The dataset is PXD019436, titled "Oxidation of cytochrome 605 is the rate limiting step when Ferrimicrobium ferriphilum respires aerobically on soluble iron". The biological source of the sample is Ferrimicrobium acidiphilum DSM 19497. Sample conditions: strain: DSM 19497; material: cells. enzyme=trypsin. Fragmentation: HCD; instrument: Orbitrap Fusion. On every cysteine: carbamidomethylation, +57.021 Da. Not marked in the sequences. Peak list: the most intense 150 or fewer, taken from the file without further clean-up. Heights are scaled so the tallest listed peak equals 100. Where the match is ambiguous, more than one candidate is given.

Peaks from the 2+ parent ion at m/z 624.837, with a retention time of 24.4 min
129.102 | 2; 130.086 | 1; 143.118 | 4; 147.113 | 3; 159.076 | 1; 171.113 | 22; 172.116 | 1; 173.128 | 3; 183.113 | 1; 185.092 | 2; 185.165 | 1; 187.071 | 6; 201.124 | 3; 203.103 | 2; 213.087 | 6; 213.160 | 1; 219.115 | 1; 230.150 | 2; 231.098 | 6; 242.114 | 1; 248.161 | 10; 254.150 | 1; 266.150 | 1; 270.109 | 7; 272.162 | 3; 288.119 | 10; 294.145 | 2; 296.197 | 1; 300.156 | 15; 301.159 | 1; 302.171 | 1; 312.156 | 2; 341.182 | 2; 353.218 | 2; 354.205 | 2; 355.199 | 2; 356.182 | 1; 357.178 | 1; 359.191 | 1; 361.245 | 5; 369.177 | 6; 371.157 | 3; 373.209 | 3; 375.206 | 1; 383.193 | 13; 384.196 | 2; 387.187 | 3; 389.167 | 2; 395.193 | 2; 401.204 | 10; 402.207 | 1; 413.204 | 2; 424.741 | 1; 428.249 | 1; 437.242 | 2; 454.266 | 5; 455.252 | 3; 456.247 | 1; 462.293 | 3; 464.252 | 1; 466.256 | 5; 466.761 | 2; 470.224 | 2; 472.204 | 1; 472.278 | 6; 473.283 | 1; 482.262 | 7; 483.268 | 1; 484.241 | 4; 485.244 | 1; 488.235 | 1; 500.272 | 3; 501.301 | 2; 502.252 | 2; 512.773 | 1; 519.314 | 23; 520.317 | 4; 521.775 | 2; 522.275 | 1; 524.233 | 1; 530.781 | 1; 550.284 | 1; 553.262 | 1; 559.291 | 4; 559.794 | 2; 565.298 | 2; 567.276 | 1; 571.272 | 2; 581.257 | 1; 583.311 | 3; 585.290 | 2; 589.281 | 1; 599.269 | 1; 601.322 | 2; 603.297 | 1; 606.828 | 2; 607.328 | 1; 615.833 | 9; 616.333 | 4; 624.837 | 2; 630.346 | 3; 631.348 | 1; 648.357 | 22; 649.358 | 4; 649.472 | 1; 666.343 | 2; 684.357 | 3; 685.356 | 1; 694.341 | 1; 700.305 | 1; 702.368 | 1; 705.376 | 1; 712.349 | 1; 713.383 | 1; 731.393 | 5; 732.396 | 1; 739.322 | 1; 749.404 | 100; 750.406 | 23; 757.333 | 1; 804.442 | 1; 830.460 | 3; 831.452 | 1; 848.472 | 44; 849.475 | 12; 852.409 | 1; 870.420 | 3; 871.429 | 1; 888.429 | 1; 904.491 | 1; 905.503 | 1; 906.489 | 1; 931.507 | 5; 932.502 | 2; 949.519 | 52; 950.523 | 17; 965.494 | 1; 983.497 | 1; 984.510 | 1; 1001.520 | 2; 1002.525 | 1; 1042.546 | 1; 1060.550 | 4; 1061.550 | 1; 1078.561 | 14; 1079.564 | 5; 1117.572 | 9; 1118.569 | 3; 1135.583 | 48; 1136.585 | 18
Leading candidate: LGETVTEGTITK
Confidence in the match: 99%
Alternative assignments: none close
Mods: none; Formula: C53H93N13O21; Monoisotopic mass: 1247.6609 Da; Bonds covered: 11 of 11; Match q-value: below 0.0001; Source protein: Dihydrolipoamide acetyltransferase component of pyruvate dehydrogenase complex (sucB, A0A0D8FY22); Location: 9-20; Species: Ferrimicrobium acidiphilum; Observed mass: 1247.659 Da; Order not shown by the fragments: none
Fragment assignments: 147.113: y1; 248.161: y2; 361.245: y3; 462.293: y4; 519.314: y5; 648.357: y6; 749.404: y7; 375.206: y7++; 848.472: y8; 424.741: y8++; 949.519: y9; 1078.561: y10; 1135.583: y11; 171.113: b2; 300.156: b3; 401.204: b4; 500.272: b5; 601.322: b6; 888.429: b9; 1001.520: b10; 129.102: y1-H2O; 130.086: y1-NH3; 230.150: y2-H2O; 501.301: y5-H2O; 630.346: y6-H2O; 731.393: y7-H2O; 830.460: y8-H2O; 831.452: y8-NH3; 931.507: y9-H2O; 466.256: y9-H2O++; 1060.550: y10-H2O; 530.781: y10-H2O++; 1117.572: y11-H2O; 559.291: y11-H2O++; 383.193: b4-H2O; 482.262: b5-H2O; 583.311: b6-H2O; 712.349: b7-H2O; 870.420: b9-H2O; 983.497: b10-H2O; 143.118: a2; 272.162: a3; 373.209: a4; 472.278: a5; 615.833: precursor-H2O++; 624.837: precursor++; 159.076: int GT; 173.128: int TV-CO; 183.113: int TV-H2O; 187.071: int GE; 201.124: int TV; 203.103: int ET-CO; 213.087: int ET-H2O; 231.098: int ET; 270.109: int GET-H2O; 288.119: int GET; 302.171: int TVT; 387.187: int GETV; 389.167: int TEGT; 172.116: b2 isotope; 301.159: b3 isotope; 384.196: b4-H2O isotope; 402.207: b4 isotope; 466.761: y9-H2O++ isotope; 473.283: a5 isotope; 483.268: b5-H2O isotope; 520.317: y5 isotope; 559.794: y11-H2O++ isotope; 616.333: precursor-H2O++ isotope; 631.348: y6-H2O isotope; 649.358: y6 isotope; 732.396: y7-H2O isotope; 750.406: y7 isotope; 849.475: y8 isotope; 871.429: b9-H2O isotope; 932.502: y9-H2O isotope; 950.523: y9 isotope; 1002.525: b10 isotope; 1061.550: y10-H2O isotope; 1079.564: y10 isotope; 1118.569: y11-H2O isotope; 1136.585: y11 isotope